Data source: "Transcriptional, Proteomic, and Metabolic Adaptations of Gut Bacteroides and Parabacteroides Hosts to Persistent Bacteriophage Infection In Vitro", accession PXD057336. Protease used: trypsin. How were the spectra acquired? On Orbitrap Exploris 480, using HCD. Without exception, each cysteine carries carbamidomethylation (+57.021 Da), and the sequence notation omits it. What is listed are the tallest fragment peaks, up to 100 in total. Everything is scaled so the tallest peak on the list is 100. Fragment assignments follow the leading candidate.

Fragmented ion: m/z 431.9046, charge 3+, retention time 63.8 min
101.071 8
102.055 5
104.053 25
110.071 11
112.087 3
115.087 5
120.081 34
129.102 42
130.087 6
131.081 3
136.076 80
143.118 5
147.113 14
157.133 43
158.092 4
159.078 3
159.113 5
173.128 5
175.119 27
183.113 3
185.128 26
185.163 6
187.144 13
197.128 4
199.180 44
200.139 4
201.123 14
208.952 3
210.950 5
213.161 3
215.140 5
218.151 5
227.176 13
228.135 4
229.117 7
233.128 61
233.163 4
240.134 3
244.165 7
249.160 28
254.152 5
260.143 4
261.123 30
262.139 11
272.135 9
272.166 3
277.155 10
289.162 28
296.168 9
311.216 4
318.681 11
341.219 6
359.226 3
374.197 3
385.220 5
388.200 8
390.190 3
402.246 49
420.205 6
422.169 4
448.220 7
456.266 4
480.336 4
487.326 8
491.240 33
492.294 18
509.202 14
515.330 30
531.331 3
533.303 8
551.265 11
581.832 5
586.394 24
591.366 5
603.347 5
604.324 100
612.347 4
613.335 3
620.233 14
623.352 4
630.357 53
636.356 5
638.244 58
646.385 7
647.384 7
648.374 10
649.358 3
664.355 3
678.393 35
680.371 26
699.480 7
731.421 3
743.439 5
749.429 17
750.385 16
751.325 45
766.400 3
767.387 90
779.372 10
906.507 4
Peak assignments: 175.119 is y1+ +R | 289.162 is y2+ +N | 402.246 is y3+ +L | 515.330 is y4+ +L | 630.357 is y5+ +D | 743.439 is y6+ +L | 906.507 is y7+ +Y | 581.832 is y9++ +KQ | 260.143 is b2+ +MK | 388.200 is b3+ +Q | 551.265 is b4+ +Y | 664.355 is b5+ +L | 779.372 is b6+ +D | 390.190 is b6++ | 158.092 is y1-NH3+ | 272.135 is y2-NH3+ | 385.220 is y3-NH3+ | 612.347 is y5-H2O+ | 613.335 is y5-NH3+ | 636.356 is a5+ | 341.219 is int(LLN) | 101.071 is imm. Q | 104.053 is imm. M | 112.087 is imm. R-NH3 | 136.076 is imm. Y
Best hit: MKQYLDLLNR
Assignment confidence: confident, 99%
PTMs: none | Chemical formula: C57H96N16O16S | Calculated mass: 1292.6911 Da | Precursor error: +0.7 ppm | Share of listed intensity explained: 26% | Backbone bonds with an ion: 9 of 9 | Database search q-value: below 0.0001 | Measured neutral mass: 1292.692 Da